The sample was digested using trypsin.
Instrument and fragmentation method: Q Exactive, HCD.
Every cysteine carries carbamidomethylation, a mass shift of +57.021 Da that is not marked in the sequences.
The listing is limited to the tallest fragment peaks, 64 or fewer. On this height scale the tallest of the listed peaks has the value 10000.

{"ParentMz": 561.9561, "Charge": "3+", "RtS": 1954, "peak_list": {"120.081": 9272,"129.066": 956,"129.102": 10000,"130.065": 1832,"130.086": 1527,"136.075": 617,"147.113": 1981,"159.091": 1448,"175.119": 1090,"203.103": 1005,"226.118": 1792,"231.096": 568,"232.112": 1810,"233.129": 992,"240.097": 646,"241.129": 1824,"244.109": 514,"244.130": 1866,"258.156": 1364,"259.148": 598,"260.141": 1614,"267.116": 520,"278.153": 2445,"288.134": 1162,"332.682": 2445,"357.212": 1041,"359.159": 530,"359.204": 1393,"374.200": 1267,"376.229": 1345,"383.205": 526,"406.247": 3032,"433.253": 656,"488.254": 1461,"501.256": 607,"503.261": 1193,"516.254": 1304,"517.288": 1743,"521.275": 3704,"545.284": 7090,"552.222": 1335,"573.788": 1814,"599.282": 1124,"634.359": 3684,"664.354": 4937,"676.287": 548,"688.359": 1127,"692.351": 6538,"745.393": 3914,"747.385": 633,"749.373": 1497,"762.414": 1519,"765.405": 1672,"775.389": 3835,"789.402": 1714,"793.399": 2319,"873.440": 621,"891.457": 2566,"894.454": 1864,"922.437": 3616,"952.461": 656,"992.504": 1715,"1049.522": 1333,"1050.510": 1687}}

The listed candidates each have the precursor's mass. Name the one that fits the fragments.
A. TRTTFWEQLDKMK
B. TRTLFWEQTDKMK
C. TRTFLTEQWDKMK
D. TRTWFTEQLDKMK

The answer is D. The counts of b and y ions that match are 12 for A, 6 for B, 6 for C and 15 for D.

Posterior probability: 99%
Ions assigned: 147.113 y1; 278.153 y2; 406.247 y3; 521.275 y4; 634.359 y5; 762.414 y6; 891.457 y7; 992.504 y8; 258.156 b2; 359.204 b3; 545.284 b4; 692.351 b5; 793.399 b6; 922.437 b7; 1050.510 b8; 129.102 y1-H2O; 130.086 y1-NH3; 260.141 y2-H2O; 503.261 y4-H2O; 745.393 y6-NH3; 241.129 b2-NH3; 775.389 b6-H2O; 573.788 b9-NH3^2; 517.288 a4; 664.354 a5; 765.405 a6; 203.103 internal-TE-CO; 231.096 internal-TE; 244.130 internal-DK; 288.134 internal-TW; 357.212 internal-LDK; 359.159 internal-TEQ; 488.254 internal-LDKM; 120.081 imm. F; 159.091 imm. W